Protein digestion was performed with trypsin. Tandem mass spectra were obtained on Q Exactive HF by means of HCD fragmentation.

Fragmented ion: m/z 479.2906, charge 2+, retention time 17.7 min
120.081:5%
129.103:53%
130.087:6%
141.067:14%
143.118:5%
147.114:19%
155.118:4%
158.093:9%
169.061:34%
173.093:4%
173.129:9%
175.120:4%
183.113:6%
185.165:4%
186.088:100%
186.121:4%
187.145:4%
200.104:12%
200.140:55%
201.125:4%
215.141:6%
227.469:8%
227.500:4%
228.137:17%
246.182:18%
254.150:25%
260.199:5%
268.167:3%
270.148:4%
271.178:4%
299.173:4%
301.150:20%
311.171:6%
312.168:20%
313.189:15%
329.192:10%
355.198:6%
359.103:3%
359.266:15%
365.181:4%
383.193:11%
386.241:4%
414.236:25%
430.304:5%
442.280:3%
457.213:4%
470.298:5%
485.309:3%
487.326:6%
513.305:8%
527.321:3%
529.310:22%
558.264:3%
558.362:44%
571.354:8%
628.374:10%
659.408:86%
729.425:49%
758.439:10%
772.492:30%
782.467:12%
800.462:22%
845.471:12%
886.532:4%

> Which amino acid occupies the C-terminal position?
The residue is lysine (K).

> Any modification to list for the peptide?
No modifications to list.

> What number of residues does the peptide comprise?
It has 9 residues.

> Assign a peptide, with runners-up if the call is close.
ANITAQLVK, 0.99

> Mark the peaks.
[(129.10, "y1-H2O"), (130.09, "y1-NH3"), (147.11, "y1"), (158.09, "a2"), (169.06, "b2-NH3"), (173.09, "TA internal"), (186.09, "b2"), (187.15, "IT-CO internal"), (200.10, "AQ internal"), (200.14, "NI-CO internal"), (215.14, "IT internal"), (228.14, "NI internal"), (246.18, "y2"), (271.18, "a3"), (299.17, "b3"), (301.15, "TAQ internal"), (313.19, "AQL internal"), (359.27, "y3"), (383.19, "b4-NH3"), (414.24, "ITAQ internal"), (470.30, "y4-NH3"), (487.33, "y4"), (558.36, "y5"), (659.41, "y6"), (772.49, "y7"), (886.53, "y8")]